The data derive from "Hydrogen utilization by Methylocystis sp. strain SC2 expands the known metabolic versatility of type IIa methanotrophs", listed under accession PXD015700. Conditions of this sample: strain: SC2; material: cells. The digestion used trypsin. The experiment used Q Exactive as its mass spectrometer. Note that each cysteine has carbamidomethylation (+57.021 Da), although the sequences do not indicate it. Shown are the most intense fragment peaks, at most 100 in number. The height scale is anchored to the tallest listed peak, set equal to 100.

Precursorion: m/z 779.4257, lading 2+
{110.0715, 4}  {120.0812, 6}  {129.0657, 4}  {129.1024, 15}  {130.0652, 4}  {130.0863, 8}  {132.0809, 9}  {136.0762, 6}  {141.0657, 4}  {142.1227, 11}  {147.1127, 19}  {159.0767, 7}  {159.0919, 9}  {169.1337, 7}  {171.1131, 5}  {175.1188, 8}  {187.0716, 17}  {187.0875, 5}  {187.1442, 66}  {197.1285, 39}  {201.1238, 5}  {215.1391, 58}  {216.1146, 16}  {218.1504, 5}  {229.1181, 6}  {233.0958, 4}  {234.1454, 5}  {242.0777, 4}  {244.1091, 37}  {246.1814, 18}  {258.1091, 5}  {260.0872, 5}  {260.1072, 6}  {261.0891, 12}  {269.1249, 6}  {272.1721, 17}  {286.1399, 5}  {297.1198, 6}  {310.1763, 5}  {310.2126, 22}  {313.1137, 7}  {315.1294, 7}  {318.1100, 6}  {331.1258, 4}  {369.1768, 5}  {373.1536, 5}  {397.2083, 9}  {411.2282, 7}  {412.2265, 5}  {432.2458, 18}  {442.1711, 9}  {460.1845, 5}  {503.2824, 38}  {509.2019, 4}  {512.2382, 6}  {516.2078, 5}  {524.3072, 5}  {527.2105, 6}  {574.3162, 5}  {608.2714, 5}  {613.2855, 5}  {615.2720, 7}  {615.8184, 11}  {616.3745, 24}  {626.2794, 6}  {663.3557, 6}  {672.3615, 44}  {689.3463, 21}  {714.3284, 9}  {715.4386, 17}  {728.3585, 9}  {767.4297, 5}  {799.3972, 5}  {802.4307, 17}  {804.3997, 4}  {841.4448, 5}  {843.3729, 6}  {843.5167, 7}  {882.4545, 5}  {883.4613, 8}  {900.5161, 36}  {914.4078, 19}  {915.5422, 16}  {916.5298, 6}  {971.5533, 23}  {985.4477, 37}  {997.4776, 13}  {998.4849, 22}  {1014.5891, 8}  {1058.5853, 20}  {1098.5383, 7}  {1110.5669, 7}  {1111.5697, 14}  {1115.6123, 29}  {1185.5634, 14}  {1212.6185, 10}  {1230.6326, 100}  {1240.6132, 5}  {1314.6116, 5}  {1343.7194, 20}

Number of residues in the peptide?
16 residues in total.

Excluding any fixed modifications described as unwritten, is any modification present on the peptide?
No, there is none to report.

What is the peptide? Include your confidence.
ITIDGSAGQVIAGEVK
Assignment confidence: 0.99

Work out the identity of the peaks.
- internal AG, 129.0657
- y1-H2O, 129.1024
- y1-NH3, 130.0863
- internal SA-H2O, 141.0657
- y1, 147.1127
- internal SA, 159.0767
- internal GE, 187.0716
- a2, 187.1442
- b2-H2O, 197.1285
- internal ID-CO, 201.1238
- b2, 215.1391
- internal ID, 229.1181
- internal DGS-H2O, 242.0777
- y2, 246.1814
- internal AGE, 258.1091
- internal DGS, 260.0872
- internal IDG, 286.1399
- b3-H2O, 310.2126
- internal DGSA, 331.1258
- y4, 432.2458
- y5, 503.2824
- y13 2+, 615.8184
- y14-H2O 2+, 663.3557
- y14 2+, 672.3615
- y7, 715.4386
- y9, 900.5161
- y10, 971.5533
- y11, 1058.5853
- y12, 1115.6123
- y13-H2O, 1212.6185
- y13, 1230.6326
- y14, 1343.7194

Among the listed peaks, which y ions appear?
y1, y2, y4, y5, y7, y9, y10, y11, y12, y13 and y14.